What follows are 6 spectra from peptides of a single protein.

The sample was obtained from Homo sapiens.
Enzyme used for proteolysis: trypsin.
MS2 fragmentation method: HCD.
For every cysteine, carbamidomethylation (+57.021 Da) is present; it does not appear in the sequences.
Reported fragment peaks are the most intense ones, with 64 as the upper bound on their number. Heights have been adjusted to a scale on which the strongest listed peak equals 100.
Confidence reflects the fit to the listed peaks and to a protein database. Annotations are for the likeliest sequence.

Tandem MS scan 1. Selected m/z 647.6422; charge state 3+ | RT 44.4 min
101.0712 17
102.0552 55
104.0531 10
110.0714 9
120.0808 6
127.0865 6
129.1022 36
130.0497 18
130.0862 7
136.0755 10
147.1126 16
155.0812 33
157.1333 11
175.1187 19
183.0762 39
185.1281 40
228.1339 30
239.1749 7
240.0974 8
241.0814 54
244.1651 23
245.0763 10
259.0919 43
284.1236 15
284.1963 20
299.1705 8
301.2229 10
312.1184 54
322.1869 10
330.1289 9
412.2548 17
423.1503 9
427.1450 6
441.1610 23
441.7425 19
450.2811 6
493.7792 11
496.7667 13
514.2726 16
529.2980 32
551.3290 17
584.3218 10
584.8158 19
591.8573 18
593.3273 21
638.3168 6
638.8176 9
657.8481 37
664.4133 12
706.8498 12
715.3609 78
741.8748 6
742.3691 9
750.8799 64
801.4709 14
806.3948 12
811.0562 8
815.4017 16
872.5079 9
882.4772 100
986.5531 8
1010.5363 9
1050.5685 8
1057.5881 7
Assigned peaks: 101.07 (Imm-Q), 102.06 (Imm-E), 110.07 (Imm-H), 120.08 (Imm-F), 155.08 (a2), 175.12 (y1), 183.08 (b2), 241.08 (int EE-H2O), 245.08 (int DE), 259.09 (int EE), 284.12 (a3), 312.12 (b3), 322.19 (y2), 330.13 (int AEE), 423.15 (b4-H2O), 441.16 (b4), 450.28 (y3), 493.78 (y8++), 529.30 (y9++), 551.33 (y4), 584.32 (y10-H2O++), 584.82 (y10-NH3++), 593.33 (y10++), 657.85 (y11++), 664.41 (y5), 706.85 (y12-NH3++), 715.36 (y12++), 741.87 (y13-H2O++), 742.37 (y13-NH3++), 750.88 (y13++), 801.47 (y6), 806.39 (y14-H2O++), 815.40 (y14++), 872.51 (y7), 986.55 (y8), 1057.59 (y9)
Rank 1: (-17.03)-QAEEADEQANAHLTKFR
Estimated confidence: 99%

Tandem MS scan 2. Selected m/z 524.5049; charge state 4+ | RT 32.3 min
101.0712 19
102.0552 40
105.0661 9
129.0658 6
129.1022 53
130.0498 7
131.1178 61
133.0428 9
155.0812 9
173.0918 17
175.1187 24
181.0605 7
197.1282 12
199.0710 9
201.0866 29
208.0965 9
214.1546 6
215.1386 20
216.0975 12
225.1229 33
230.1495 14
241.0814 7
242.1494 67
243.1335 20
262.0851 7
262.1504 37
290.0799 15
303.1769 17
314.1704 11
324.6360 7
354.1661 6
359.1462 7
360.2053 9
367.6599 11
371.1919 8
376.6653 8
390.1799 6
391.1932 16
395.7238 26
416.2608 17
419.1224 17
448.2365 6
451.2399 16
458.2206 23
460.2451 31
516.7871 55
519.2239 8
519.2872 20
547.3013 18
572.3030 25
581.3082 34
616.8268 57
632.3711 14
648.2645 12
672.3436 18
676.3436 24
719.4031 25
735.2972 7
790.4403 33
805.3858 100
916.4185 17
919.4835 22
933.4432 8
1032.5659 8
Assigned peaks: 101.07 (Imm-Q), 102.06 (Imm-E), 133.04 (Imm-C(cam)), 173.09 (int AE-CO), 175.12 (y1), 201.09 (int AE), 215.14 (int EL-CO), 216.10 (int SQ), 225.12 (int EL-H2O), 230.15 (b2), 243.13 (int EL), 262.09 (int CE-CO), 262.15 (y2), 290.08 (int CE), 314.17 (int AEL), 324.64 (b5++), 359.15 (b6-H2O++), 360.21 (y6++), 390.18 (b3), 391.19 (y3), 395.72 (y7++), 419.12 (int CEE), 451.24 (y8-H2O++), 460.25 (y8++), 516.79 (y9++), 519.22 (b4), 519.29 (y4), 572.30 (y10-H2O++), 581.31 (y10++), 616.83 (y11++), 632.37 (y5), 648.26 (b5), 672.34 (y12-NH3++), 719.40 (y6), 735.30 (b6), 790.44 (y7), 919.48 (y8), 1032.57 (y9)
Rank 1: TKCEESQAELEASLKESR
Estimated confidence: 99%

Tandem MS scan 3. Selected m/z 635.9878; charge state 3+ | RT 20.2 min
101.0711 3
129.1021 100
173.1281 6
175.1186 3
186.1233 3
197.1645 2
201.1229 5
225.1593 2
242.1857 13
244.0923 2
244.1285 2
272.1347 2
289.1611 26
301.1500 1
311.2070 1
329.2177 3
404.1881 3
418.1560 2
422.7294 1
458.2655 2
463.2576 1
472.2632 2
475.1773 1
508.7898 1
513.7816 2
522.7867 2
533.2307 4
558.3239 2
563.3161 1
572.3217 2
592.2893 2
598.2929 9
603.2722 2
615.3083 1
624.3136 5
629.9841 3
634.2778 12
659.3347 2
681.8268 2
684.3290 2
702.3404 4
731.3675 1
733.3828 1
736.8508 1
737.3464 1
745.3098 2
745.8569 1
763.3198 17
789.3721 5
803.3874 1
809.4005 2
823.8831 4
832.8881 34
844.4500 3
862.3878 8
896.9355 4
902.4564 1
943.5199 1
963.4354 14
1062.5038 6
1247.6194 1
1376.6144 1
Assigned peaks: 101.07 (Imm-Q), 173.13 (int VT-CO), 175.12 (y1), 186.12 (int GK), 201.12 (int VT), 225.16 (b2-NH3), 242.19 (b2), 244.09 (int QD), 272.13 (y2-NH3), 289.16 (y2), 301.15 (int DGK), 311.21 (b3-H2O), 329.22 (b3), 404.19 (y3), 418.16 (int SSQD), 422.73 (b8++), 463.26 (b9-H2O++), 472.26 (b9++), 513.78 (b10-H2O++), 522.79 (b10++), 533.23 (y4), 563.32 (b11-H2O++), 572.32 (b11++), 598.29 (y16+++), 615.31 (y11-H2O++), 624.31 (y11++), 629.98 (parent-H2O+++), 634.28 (y5), 659.33 (b6), 681.83 (y12++), 736.85 (y13-H2O++), 737.35 (y13-NH3++), 745.31 (y6-H2O), 745.86 (y13++), 763.32 (y6), 789.37 (y14++), 809.40 (b15++), 823.88 (y15-H2O++), 832.89 (y15++), 844.45 (b8), 862.39 (y7), 896.94 (y16++), 943.52 (b9), 963.44 (y8), 1062.50 (y9), 1247.62 (y11)
Rank 1: IKSSQDGKVTVETEDNR
Estimated confidence: 99%

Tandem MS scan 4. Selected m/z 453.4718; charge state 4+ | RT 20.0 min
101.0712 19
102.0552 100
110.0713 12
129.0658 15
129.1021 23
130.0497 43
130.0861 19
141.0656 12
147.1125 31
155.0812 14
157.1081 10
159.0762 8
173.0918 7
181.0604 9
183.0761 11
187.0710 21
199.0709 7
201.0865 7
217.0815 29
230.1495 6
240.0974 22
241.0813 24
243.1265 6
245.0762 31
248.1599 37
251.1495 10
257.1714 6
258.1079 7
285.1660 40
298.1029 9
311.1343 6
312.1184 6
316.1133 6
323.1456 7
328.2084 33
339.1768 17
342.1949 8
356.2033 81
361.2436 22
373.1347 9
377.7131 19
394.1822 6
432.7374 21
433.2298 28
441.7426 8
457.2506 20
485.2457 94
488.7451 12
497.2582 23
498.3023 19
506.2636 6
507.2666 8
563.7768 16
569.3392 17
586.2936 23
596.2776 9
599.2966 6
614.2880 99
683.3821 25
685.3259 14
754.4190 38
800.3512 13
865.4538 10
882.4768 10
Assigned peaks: 101.07 (Imm-Q), 102.06 (Imm-E), 110.07 (Imm-H), 129.10 (y1-H2O), 130.09 (y1-NH3), 147.11 (y1), 159.08 (int AD-CO), 173.09 (int AE-CO), 183.08 (int AE-H2O), 187.07 (int AD), 201.09 (int AE), 217.08 (int DE-CO), 230.15 (y2-H2O), 240.10 (int EQ-H2O), 243.13 (b4++), 245.08 (int DE), 248.16 (y2), 251.15 (int HL), 257.17 (a2), 258.11 (int EQ), 285.17 (b2), 298.10 (int EAD-H2O), 316.11 (int EAD), 323.15 (int NAH), 328.21 (a3), 339.18 (b3-NH3), 342.19 (y6++), 356.20 (b3), 361.24 (y3), 373.13 (int DEQ), 377.71 (y7++), 394.18 (int ANAH), 432.74 (y8-H2O++), 433.23 (y8-NH3++), 441.74 (y8++), 457.25 (a4), 485.25 (b4), 497.26 (y9-H2O++), 498.30 (y4), 506.26 (y9++), 563.78 (y10++), 569.34 (y5), 586.29 (a5), 596.28 (b5-H2O), 599.30 (y11++), 614.29 (b5), 683.38 (y6), 685.33 (b6), 754.42 (y7), 800.35 (b7), 865.45 (y8-NH3), 882.48 (y8)
Rank 1: RQAEEADEQANAHLTK
Estimated confidence: 99%

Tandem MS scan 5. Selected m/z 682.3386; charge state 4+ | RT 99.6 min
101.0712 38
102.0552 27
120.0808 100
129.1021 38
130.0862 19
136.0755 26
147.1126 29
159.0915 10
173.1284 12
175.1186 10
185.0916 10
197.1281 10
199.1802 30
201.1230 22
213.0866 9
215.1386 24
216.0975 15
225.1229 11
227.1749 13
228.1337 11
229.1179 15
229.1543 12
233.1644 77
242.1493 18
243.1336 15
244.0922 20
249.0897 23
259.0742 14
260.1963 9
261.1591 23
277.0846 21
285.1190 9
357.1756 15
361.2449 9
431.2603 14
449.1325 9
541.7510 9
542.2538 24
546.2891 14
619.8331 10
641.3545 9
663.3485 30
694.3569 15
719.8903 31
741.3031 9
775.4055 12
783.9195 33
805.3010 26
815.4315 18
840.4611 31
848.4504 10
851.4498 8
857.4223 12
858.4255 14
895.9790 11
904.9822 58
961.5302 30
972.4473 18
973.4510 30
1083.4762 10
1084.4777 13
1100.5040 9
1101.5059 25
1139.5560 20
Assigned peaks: 101.07 (Imm-Q), 102.06 (Imm-E), 129.10 (y1-H2O), 130.09 (y1-NH3), 147.11 (y1), 213.09 (b2-CH4SO), 249.09 (a2), 259.07 (b2-H2O), 260.20 (y2), 277.08 (b2), 357.18 (int LNE), 361.24 (y3), 449.13 (b4), 619.83 (y11++), 641.35 (y17+++), 663.35 (y12++), 719.89 (y13++), 741.30 (b7-CH4SO), 775.41 (y14-NH3++), 783.92 (y14++), 805.30 (b7), 840.46 (y15++), 895.98 (y16-H2O++), 904.98 (y16++), 961.53 (y17++)
Rank 1: M(+15.99)EGDLNEIEIQLSHANRQAAETLK
Estimated confidence: 99%

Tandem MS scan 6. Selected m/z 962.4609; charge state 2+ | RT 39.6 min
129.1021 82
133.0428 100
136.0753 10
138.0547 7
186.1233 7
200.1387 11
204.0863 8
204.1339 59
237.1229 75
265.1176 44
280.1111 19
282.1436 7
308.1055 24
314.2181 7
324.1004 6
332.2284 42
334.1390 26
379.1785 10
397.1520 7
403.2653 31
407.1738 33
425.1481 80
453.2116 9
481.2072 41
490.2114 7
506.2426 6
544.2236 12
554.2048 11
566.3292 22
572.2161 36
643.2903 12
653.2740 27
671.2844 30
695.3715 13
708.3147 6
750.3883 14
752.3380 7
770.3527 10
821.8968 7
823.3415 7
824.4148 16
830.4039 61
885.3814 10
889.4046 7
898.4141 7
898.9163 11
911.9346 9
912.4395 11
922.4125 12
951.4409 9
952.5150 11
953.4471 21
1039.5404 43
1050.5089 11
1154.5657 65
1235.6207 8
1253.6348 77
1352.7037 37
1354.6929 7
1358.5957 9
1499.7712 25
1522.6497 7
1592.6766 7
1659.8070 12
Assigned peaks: 129.10 (y1-H2O), 133.04 (Imm-C(cam)), 136.08 (Imm-Y), 186.12 (y2-H2O), 200.14 (int AK), 204.13 (y2), 237.12 (a2), 265.12 (b2), 280.11 (int CF-CO), 308.11 (int CF), 314.22 (y3-H2O), 324.10 (int YC), 332.23 (y3), 397.15 (a3), 403.27 (y4), 407.17 (int CFV), 425.15 (b3), 506.24 (int CFVV), 544.22 (a4), 554.20 (b4-H2O), 566.33 (y5), 572.22 (b4), 643.29 (a5), 653.27 (b5-H2O), 671.28 (b5), 695.37 (y6), 750.39 (y13++), 752.34 (b6-H2O), 770.35 (b6), 821.90 (y14-NH3++), 824.41 (y7), 830.40 (y14++), 885.38 (b7), 889.40 (b15++), 911.93 (y15++), 912.44 (y15++ M+1), 952.52 (y8), 953.45 (parent-H2O++), 1039.54 (y9), 1154.57 (y10), 1235.62 (y11-H2O), 1253.63 (y11), 1352.70 (y12), 1358.60 (b11), 1499.77 (y13), 1592.68 (b13), 1659.81 (y14)
Rank 1: TYCFVVDSKEEYAKGK
Estimated confidence: 99%

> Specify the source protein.
Myosin-3 (MYH3, P11055).